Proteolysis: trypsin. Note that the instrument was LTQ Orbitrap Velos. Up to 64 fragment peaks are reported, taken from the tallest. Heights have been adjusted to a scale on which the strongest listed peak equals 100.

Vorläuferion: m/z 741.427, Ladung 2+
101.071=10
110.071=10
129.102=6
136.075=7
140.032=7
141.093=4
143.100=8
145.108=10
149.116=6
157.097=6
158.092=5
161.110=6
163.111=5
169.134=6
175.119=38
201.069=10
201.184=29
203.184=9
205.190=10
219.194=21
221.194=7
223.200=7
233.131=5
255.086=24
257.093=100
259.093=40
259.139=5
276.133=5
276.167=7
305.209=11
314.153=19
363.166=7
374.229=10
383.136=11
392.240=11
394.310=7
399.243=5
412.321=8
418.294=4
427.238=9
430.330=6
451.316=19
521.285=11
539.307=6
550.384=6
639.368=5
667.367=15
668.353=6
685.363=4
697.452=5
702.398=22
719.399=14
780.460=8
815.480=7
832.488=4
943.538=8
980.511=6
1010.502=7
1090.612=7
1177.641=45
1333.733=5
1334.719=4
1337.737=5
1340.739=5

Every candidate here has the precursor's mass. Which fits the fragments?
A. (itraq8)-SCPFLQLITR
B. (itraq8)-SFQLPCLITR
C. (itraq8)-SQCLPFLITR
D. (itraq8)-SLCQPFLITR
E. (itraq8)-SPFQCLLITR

Selected: B, (itraq8)-SFQLPCLITR.

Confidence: high
Peak annotations: 175.119: y1, 276.167: y2, 702.398: y6, 815.480: y7, 943.538: y8, 1090.612: y9, 392.240: b1, 539.307: b2, 667.367: b3, 780.460: b4, 980.511: b6, 158.092: y1-NH3, 259.139: y2-NH3, 685.363: y6-NH3, 399.243: y7-H2O++, 639.368: a3, 314.153: int(LPC), 427.238: int(LPCL), 101.071: immonium Q